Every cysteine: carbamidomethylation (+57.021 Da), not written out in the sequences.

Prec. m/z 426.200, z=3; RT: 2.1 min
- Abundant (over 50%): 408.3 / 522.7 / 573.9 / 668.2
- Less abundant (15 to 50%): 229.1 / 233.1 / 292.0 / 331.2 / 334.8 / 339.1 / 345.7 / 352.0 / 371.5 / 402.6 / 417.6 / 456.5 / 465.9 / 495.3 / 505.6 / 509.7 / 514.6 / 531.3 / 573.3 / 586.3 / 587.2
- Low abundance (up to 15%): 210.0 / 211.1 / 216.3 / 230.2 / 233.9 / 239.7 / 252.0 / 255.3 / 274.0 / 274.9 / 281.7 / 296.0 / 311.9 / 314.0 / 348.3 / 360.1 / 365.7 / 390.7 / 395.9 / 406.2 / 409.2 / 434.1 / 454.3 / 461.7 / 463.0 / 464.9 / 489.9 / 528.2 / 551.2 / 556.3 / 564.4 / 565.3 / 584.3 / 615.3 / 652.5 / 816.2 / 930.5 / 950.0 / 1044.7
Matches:
1) MTNDFHNNKR (confidence 0.99)
PTMs: none | Formula: C52H81N19O17S | Calculated monoisotopic mass: 1275.5779 Da | Intensity explained: 36% | Protein match: Small ribosomal subunit protein eS17 (rps-17, O01692) | Protein positions: 24-33 | Species: Caenorhabditis elegans | Measured neutral mass: 1275.578 Da | Order not fixed by the main ion series: N7-R10
Fragment matches:
* 233.1 = b2
* 334.8 = y5^2
* 408.3 = y6^2
* 465.9 = y7^2
* 522.7 = y8^2
* 531.3 = y4
* 573.3 = y9^2
* 668.2 = y5
* 930.5 = y7
* 1044.7 = y8

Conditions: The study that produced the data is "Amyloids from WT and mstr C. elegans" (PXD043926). Source species: Caenorhabditis elegans. Experimental condition: strain: N2; genotype: wild type; material: whole worms; time: young adult; extract: amyloid enrichment (water-recovered, NaCl-precipitated insoluble fraction). The digestion used trypsin. The measurements used Orbitrap Fusion Lumos as the mass spectrometer and HCD for fragmentation. Fragment masses are of low resolution, good to about 0.5 m/z.